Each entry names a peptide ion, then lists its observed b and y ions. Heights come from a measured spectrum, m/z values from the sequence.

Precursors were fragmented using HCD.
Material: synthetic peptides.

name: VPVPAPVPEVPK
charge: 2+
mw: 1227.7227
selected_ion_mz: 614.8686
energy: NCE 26
peak_mz: [197.128, 244.166, 296.197, 343.234, 383.229, 393.250, 418.747, 464.287, 467.274, 516.808, 565.334, 569.329, 660.408, 765.451, 836.488, 886.503, 933.540, 985.572, 1032.609, 1129.662]
intensity: [49, 17, 43, 3, 11, 2, 1, 6, 56, 13, 10, 10, 3, 22, 5, 3, 100, 10, 11, 1]
label: ["b2", "y2", "b3", "y3", "y7++", "b4", "y8++", "b5", "y9++", "y10++", "y11++", "y5", "b7", "y7", "y8", "b9", "y9", "b10", "y10", "y11"]

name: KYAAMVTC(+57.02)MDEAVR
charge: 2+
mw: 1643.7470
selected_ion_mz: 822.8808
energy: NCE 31
peak_mz: [175.119, 292.166, 345.224, 363.203, 434.240, 474.267, 565.280, 589.294, 664.349, 720.334, 758.833, 765.396, 880.365, 981.413, 1080.481, 1171.495, 1211.522, 1282.559, 1353.596, 1371.574, 1470.643, 1516.659]
intensity: [17, 12, 8, 15, 17, 27, 19, 8, 21, 8, 2, 4, 25, 100, 73, 4, 56, 50, 83, 4, 2, 33]
label: ["y1", "b2", "y3", "b3", "b4", "y4", "b5", "y5", "b6", "y6", "y13++", "b7", "y7", "y8", "y9", "b10", "y10", "y11", "y12", "b12", "b13", "y13"]

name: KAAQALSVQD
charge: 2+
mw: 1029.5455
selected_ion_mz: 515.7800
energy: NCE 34
peak_mz: [134.045, 200.139, 262.103, 271.176, 292.182, 335.698, 361.172, 385.232, 399.235, 448.204, 470.272, 583.356, 670.388, 769.457, 897.515]
intensity: [40, 6, 75, 6, 6, 21, 5, 2, 11, 3, 33, 53, 100, 66, 3]
label: ["y1", "b2", "y2", "b3", "b6++", "b7++", "y3", "b8++", "b4", "y4", "b5", "b6", "b7", "b8", "b9"]

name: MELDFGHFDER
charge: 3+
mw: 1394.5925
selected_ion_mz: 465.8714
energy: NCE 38
peak_mz: [175.119, 261.090, 304.162, 352.162, 380.672, 419.188, 454.206, 511.720, 566.257, 568.262, 703.316, 760.337, 907.406, 1022.433, 1135.517]
intensity: [33, 12, 100, 25, 16, 15, 11, 5, 42, 4, 12, 37, 16, 15, 1]
label: ["y1", "b2", "y2", "y5++", "y6++", "y3", "y7++", "y8++", "y4", "y9++", "y5", "y6", "y7", "y8", "y9"]

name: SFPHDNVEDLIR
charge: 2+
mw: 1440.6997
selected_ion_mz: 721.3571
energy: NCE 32
peak_mz: [175.119, 288.203, 401.287, 469.219, 516.314, 555.781, 604.307, 645.357, 677.841, 744.425, 858.468, 973.495, 1110.554, 1207.607]
intensity: [8, 1, 13, 2, 5, 59, 100, 8, 2, 4, 16, 40, 14, 12]
label: ["y1", "y2", "y3", "b4", "y4", "y9++", "y10++", "y5", "y11++", "y6", "y7", "y8", "y9", "y10"]